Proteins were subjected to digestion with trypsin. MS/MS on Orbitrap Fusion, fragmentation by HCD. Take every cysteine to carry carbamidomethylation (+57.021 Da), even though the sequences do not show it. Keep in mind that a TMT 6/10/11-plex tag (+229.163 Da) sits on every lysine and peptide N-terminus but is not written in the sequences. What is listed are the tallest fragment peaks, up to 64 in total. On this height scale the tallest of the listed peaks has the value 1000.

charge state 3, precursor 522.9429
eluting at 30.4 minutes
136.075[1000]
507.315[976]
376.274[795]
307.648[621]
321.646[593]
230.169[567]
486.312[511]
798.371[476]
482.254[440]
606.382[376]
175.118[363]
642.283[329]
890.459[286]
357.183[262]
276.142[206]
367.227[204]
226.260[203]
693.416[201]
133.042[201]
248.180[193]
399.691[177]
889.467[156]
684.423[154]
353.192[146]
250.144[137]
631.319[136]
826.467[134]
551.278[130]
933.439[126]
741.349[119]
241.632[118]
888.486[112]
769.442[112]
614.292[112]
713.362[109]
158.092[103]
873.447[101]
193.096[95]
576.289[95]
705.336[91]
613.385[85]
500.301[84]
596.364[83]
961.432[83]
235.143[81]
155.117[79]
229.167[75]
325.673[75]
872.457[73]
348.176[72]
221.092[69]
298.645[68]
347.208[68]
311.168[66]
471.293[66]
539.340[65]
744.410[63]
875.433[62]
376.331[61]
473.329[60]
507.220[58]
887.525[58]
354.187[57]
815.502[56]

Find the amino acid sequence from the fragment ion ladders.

The neutral mass is 1565.807 Da for the 3+ precursor at m/z 522.9429.

y series, read from the C-terminus, starting from water plus a proton (19.018):
y1 376.274: +357.256 = K(+229.16)
y2 507.315: +131.041 = M
y3 606.382: +99.067 = V
y4 769.442: +163.060 = Y
y5 826.467: +57.025 = G
Delta mass, final y ion to intact peptide (MH+): 740.35 = a gap that this step does not resolve

The b ions, taken from the N-terminus, build up from a proton (1.007):
b1 367.227: +366.220 = H with the terminal +229.16
b2 482.254: +115.027 = D
b3 642.283: +160.029 = C(+57.02)
b4 741.349: +99.066 = V
b5 798.371: +57.022 = G
b6 961.432: +163.061 = Y
Last b ion to MH+ minus water: 587.37 = a gap that this step does not resolve

The matching peptide is HDCVGYVMK; 1565.810 Da is its calculated mass.

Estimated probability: 0.99
Identified fragments: 376.27 -> y1, 507.32 -> y2, 606.38 -> y3, 769.44 -> y4, 826.47 -> y5, 367.23 -> b1, 482.25 -> b2, 241.63 -> b2++, 642.28 -> b3, 321.65 -> b3++, 741.35 -> b4, 798.37 -> b5, 399.69 -> b5++, 961.43 -> b6, 614.29 -> a3, 713.36 -> a4, 933.44 -> a6, 193.10 -> internal GY-CO, 221.09 -> internal GY, 133.04 -> C(cam) immonium, 136.08 -> Y immonium, 230.17 -> tag ion